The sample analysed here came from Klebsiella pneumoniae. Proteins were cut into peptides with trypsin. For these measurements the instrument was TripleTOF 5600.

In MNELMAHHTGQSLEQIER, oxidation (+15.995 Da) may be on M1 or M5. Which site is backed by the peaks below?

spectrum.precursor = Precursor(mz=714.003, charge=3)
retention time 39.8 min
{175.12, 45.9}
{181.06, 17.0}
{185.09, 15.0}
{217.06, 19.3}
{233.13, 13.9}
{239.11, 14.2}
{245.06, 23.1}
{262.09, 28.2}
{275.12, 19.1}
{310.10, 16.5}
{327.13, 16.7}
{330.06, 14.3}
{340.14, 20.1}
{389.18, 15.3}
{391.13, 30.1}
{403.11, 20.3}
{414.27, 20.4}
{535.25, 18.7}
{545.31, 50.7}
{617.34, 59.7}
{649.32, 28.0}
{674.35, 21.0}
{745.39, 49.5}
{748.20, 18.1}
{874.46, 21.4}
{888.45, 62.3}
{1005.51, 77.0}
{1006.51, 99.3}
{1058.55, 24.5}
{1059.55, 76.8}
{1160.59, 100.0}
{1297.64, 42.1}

The modification resides on M1; written in full, M(+15.99)NELMAHHTGQSLEQIER. What is seen for b2+ at 262.09 and b3+ at 391.13 fits M1 and does not fit M5.

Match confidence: confident, 99%
Fragment ions: y1+ = 175.12, internal HT = 239.11, b2-NH3+ = 245.06, b2+ = 262.09, internal HH = 275.12, b3-CH4SO+ = 327.13, internal MAH = 340.14, b3+ = 391.13, y4+ = 545.31, y11++ = 649.32, y5+ = 674.35, y7+ = 874.46, y9+ = 1059.55, y10+ = 1160.59, y11+ = 1297.64